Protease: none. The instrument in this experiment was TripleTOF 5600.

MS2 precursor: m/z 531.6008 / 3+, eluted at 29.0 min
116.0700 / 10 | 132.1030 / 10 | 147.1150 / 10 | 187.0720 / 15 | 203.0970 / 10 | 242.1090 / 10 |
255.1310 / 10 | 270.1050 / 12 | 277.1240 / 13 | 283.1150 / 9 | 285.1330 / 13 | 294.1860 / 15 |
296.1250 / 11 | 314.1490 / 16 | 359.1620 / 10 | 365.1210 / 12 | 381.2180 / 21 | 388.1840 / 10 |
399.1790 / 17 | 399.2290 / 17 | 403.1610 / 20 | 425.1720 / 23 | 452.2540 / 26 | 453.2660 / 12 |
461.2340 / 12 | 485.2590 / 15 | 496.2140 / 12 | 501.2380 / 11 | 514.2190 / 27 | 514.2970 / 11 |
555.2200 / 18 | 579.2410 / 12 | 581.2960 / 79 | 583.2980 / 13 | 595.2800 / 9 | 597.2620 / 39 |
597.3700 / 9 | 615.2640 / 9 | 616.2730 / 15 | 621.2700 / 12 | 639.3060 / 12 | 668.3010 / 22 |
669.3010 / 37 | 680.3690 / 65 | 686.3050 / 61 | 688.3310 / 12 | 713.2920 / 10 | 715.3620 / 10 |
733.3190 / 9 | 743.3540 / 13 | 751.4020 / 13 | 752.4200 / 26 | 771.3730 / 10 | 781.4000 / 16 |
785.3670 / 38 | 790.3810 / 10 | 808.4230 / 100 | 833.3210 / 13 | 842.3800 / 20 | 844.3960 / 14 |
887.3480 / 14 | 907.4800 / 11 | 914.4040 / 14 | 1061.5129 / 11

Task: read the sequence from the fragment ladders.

Precursor (3+) at m/z 531.6008: neutral mass 1591.781 Da.

y ions, from the C-terminus, starting at water plus a proton (19.018):
y1 147.1150: +128.0972 = K
y2 294.1860: +147.0710 = F
y3 381.2180: +87.0320 = S
y4 452.2540: +71.0360 = A
y5 581.2960: +129.0420 = E
y6 680.3690: +99.0730 = V
y7 751.4020: +71.0330 = A
y8 808.4230: +57.0210 = G
y9 907.4800: +99.0570 = V
From the end of the y ladder to the whole peptide (MH+): 685.31 = a gap, not read here

b ions, from the N-terminus, starting at a proton (1.007):
b ion 514.2190: +513.2117 = a gap, not read here
b ion 615.2640: +101.0450 = T
b ion 686.3050: +71.0410 = A
b ion 785.3670: +99.0620 = V
b ion 842.3800: +57.0130 = G

These steps get as far as <513.2117>TAVGAVEASFK, leaving the gaps open.

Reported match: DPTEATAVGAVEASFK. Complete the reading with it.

513.2117 Da is DPTEA, whose residues add up to 513.207.
The peptide's calculated mass is 1591.773 Da.

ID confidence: 99%
Matched peaks: 147.1150: y1, 294.1860: y2, 296.1250: b3-H2O, 381.2180: y3, 425.1720: b4-H2O, 452.2540: y4, 496.2140: b5-H2O, 514.2190: b5, 581.2960: y5, 597.2620: b6-H2O, 615.2640: b6, 668.3010: b7-H2O, 680.3690: y6, 686.3050: b7, 751.4020: y7, 785.3670: b8, 808.4230: y8, 842.3800: b9, 907.4800: y9